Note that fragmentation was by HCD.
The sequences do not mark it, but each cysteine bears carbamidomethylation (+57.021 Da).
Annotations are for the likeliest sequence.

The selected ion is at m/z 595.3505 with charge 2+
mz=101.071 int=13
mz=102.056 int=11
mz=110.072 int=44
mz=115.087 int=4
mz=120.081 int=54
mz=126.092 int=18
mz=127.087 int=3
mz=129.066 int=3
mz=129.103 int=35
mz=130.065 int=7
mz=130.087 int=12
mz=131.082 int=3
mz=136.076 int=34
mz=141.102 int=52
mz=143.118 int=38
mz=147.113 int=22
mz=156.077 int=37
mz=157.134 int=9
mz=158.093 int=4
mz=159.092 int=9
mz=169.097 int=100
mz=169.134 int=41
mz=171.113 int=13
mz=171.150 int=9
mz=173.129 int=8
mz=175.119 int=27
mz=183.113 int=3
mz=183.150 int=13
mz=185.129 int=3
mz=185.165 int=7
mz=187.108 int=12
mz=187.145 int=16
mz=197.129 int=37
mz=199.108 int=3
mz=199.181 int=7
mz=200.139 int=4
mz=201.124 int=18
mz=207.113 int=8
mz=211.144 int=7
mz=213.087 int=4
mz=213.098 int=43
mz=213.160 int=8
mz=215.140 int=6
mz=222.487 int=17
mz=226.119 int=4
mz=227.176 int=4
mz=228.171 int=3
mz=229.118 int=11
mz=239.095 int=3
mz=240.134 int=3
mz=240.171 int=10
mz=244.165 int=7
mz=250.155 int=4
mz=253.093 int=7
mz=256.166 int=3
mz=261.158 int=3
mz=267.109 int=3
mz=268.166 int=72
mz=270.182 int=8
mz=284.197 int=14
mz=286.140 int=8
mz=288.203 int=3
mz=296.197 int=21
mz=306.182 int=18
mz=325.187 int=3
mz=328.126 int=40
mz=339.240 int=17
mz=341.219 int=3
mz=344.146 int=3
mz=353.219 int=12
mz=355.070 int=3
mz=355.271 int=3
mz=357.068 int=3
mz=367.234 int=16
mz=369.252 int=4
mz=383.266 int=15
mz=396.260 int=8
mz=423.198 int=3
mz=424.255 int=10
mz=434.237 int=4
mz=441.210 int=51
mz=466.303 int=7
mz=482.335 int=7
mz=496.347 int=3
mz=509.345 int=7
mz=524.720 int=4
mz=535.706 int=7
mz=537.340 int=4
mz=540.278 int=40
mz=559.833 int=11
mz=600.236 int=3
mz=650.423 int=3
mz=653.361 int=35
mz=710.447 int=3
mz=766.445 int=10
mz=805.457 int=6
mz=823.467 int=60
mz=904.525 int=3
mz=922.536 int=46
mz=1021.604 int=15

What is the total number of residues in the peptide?
The peptide is 12 residues long.

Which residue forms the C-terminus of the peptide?
Histidine, H.

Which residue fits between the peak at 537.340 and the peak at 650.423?
Subtraction gives 113.083, which matches the residue mass of leucine or isoleucine (L/I) (113.084).

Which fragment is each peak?
156.077 y1, 213.098 y2, 328.126 y3, 441.210 y4, 540.278 y5, 653.361 y6, 766.445 y7, 823.467 y8, 922.536 y9, 1021.604 y10, 559.833 y11(2+), 169.097 b2, 268.166 b3, 367.234 b4, 424.255 b5, 537.340 b6, 650.423 b7, 423.198 y4-H2O, 805.457 y8-H2O, 904.525 y9-H2O, 250.155 b3-H2O, 141.102 a2, 240.171 a3, 339.240 a4, 396.260 a5, 509.345 a6, 143.118 GI-CO internal, 169.134 PV-CO internal, 171.113 GI internal, 185.165 LV-CO internal, 197.129 PV internal, 199.181 IL-CO internal, 201.124 LD-CO internal, 213.160 LV internal, 227.176 IL internal, 229.118 LD internal, 256.166 VVG internal, 270.182 VGI internal, 284.197 GIL internal, 286.140 LDG internal, 296.197 PVV internal, 353.219 PVVG internal, 369.252 VVGI internal, 383.266 VGIL internal, 466.303 PVVGI internal, 110.072 imm. H

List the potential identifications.
APVVGILVLDGH
Probability correct: 0.99
Alternative assignments: none found